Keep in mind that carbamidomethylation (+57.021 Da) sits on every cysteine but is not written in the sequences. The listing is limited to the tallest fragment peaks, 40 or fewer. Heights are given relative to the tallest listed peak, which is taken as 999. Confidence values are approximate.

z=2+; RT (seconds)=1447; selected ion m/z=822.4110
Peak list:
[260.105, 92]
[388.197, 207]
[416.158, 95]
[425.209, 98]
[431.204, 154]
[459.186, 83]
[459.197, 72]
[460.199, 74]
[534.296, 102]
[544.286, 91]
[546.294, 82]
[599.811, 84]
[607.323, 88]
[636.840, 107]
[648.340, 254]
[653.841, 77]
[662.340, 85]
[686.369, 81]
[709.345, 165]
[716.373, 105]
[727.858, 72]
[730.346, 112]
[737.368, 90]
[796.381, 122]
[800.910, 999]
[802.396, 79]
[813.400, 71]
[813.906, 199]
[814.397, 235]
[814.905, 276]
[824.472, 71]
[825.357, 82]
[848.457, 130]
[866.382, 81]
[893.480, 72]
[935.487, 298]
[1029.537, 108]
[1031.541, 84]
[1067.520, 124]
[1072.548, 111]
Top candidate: unassigned
Neutral mass: 1642.807 Da

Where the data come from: Experimental condition: organism: Macaca fascicularis; material: sperm. The protease used was trypsin. MS/MS acquired on timsTOF Pro.